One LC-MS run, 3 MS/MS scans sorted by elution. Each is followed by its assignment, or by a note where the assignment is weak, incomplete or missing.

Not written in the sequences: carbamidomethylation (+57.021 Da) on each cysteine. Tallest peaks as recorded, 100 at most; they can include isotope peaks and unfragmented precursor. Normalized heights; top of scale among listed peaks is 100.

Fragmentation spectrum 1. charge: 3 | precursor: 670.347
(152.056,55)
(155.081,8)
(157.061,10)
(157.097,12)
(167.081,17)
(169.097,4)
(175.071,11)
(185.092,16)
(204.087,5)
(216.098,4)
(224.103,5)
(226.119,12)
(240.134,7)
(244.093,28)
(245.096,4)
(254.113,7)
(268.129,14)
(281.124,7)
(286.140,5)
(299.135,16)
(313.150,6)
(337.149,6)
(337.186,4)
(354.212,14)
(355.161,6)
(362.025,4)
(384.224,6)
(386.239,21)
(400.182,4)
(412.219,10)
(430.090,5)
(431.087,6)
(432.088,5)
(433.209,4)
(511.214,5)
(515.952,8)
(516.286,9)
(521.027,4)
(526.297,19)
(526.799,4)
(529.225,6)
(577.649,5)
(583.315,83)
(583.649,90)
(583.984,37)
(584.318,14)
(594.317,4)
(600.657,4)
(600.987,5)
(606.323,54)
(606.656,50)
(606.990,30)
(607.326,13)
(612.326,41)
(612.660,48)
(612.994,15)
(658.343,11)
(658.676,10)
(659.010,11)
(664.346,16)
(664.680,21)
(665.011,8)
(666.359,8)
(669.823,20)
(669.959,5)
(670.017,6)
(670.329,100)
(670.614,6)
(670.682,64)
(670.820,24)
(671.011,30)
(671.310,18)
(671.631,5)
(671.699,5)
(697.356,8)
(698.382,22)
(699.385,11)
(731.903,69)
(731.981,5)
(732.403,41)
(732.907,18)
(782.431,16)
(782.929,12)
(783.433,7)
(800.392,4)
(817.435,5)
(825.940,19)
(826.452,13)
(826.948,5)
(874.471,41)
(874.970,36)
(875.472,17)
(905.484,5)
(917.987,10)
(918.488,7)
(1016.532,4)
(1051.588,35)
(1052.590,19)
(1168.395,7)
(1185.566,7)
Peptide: SSSPSTPSNIPQKPSQPAAK, probable, 90%
Molecular formula: C85H141N25O31
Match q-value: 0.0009
Peaks accounted for: 583.315 y6-H2O, 731.903 y14^2, 612.660 y18^3 iso1, 874.471 y17^2, 612.326 y18^3, 732.403 y14^2 iso1, 874.970 y17^2 iso1, 1051.588 y10, 244.093 b3-H2O, 698.382 y7, 664.680 precursor-H2O^3 iso1, 386.239 y4, 1052.590 y10 iso1, 526.297 y10^2, 825.940 y16^2, 732.907 y14^2 iso2, 875.472 y17^2 iso2, 167.081 internal-SP-H2O, 299.135 internal-PSN, 782.431 y15^2, 185.092 internal-SP, 664.346 precursor-H2O^3, 612.994 y18^3 iso2, 354.212 internal-PQK, 268.129 internal-PST-H2O, 584.318 y6-H2O iso1, 157.097 internal-SP-CO, 226.119 internal-PQ, 782.929 y15^2 iso1, 175.071 b2, 699.385 y7 iso1, 157.061 b2-H2O, 412.219 internal-PSNI, 917.987 y18^2, 665.011 precursor-H2O^3 iso2, 666.359 internal-PQKPSQ, 240.134 internal-PAA, 281.124 internal-PSN-H2O, 783.433 y15^2 iso2, 918.488 y18^2 iso1, 313.150 internal-PSQ, 529.225 b6-H2O, 286.140 internal-PST, 817.435 y16-NH3^2, 216.098 internal-SQ, 526.799 y10^2 iso1, 400.182 internal-TPSN, 245.096 b3-H2O iso1, 169.097 internal-PA

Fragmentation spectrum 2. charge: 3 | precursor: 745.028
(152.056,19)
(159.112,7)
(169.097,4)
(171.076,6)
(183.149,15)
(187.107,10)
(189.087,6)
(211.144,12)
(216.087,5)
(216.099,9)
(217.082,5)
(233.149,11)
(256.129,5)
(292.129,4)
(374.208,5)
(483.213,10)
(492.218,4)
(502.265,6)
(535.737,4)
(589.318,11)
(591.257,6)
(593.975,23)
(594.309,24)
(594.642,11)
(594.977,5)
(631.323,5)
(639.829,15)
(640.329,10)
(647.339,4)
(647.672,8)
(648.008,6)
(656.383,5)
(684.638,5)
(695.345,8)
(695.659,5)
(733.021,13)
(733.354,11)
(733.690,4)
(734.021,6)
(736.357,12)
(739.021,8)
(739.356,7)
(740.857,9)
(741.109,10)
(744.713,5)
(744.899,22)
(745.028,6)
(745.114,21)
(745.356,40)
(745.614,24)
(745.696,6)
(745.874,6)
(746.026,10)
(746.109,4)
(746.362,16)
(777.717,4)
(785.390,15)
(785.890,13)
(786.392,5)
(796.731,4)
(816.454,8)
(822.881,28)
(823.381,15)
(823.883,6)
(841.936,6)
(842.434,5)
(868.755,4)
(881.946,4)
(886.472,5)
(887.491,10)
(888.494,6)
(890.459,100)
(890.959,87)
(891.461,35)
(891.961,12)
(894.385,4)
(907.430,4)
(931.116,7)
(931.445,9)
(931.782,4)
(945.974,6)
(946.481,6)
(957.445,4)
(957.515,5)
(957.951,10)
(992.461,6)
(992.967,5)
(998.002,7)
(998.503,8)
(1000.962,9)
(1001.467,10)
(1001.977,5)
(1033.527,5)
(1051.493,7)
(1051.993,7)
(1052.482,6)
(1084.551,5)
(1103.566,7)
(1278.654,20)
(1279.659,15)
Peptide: GSSGGSGAKPSDAASEAARPATSTL, probable, 90%
Molecular formula: C89H149N29O38
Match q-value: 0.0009
Peaks accounted for: 822.881 b19^2, 823.381 b19^2 iso1, 589.318 y6, 233.149 y2, 887.491 y9, 1001.467 b23^2 iso1, 957.951 b22^2 iso1, 1000.962 b23^2, 816.454 y8, 739.021 precursor-H2O^3, 1051.993 b24^2 iso1, 1103.566 y11, 1051.493 b24^2, 739.356 precursor-H2O^3 iso1, 888.494 y9 iso1, 745.028 precursor^3, 823.883 b19^2 iso2, 992.461 b23-NH3^2, 1001.977 b23^2 iso2, 992.967 b23-NH3^2 iso1, 957.445 b22^2

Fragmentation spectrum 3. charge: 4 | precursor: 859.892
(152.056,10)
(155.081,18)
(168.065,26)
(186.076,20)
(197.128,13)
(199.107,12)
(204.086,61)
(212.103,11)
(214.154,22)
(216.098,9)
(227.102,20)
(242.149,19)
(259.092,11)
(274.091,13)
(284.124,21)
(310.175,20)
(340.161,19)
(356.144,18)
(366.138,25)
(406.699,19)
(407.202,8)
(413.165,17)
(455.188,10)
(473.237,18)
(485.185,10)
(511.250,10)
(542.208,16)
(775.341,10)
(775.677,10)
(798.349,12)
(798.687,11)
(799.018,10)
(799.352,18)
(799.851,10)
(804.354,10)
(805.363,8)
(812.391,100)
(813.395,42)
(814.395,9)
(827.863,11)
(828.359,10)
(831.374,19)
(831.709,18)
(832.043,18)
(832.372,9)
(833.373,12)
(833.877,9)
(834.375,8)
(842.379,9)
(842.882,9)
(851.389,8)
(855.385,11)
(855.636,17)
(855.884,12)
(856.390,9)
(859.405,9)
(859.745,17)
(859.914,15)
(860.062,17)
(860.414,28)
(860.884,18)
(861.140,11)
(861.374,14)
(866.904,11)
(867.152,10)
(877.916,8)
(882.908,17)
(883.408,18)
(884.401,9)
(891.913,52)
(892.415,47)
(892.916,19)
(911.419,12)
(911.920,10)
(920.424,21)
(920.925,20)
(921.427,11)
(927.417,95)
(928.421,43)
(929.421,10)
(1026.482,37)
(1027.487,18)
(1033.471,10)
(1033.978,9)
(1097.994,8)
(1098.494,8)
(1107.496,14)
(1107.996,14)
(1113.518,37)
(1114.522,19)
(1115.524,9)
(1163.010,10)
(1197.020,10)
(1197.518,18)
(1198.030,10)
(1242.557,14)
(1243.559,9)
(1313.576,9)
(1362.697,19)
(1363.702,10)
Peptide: QLSQATAAATNHTTDN[+0.9840]GVGPEEESVDPNQYYK, likely, 70%; alternatively QLSQATAAATN[+0.9840]HTTDNGVGPEEESVDPNQYYK, unlikely, 15%
Positional isomers that this scan does not fully resolve.
Peaks accounted for for the first candidate: 812.391 y6, 927.417 y7, 891.913 b18^2, 892.415 b18^2 iso1, 928.421 y7 iso1, 813.395 y6 iso1, 1113.518 y9, 1026.482 y8, 214.154 a2, 920.424 b19^2, 284.124 internal-GPE, 310.175 y2, 227.102 internal-PE, 920.925 b19^2 iso1, 242.149 b2, 406.699 y6^2, 892.916 b18^2 iso2, 1114.522 y9 iso1, 340.161 internal-HTT, 799.352 y13^2, 1027.487 y8 iso1, 356.144 internal-PEE, 883.408 b18-H2O^2 iso1, 155.081 internal-GP, 1197.518 b24-NH3^2, 473.237 y3, 882.908 b18-H2O^2, 413.165 internal-GPEE, 855.636 precursor-NH3^4, 1242.557 y10, 833.373 b17-H2O^2, 199.107 internal-PE-CO, 911.419 b19-H2O^2, 855.884 precursor-NH3^4 iso1, 855.385 precursor-H2O^4, 212.103 internal-PN, 921.427 b19^2 iso2, 827.863 y14^2, 259.092 internal-EE, 828.359 y14^2 iso1, 1197.020 b24-H2O^2, 929.421 y7 iso2, 1033.471 b21^2, 911.920 b19-H2O^2 iso1, 511.250 b5-NH3, 799.851 y13^2 iso1, 1198.030 b24-NH3^2 iso1, 455.188 internal-QYY, 485.185 internal-PEEE, 814.395 y6 iso2, 833.877 b17-H2O^2 iso1, 842.882 b17^2 iso1, 1243.559 y10 iso1, 1033.978 b21^2 iso1, 216.098 internal-SQ, 842.379 b17^2, 1115.524 y9 iso2, 1098.494 b22^2 iso1, 1097.994 b22^2, 834.375 b17-H2O^2 iso2, 407.202 y6^2 iso1

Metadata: Cleavage enzyme: trypsin. Dissociation method: HCD.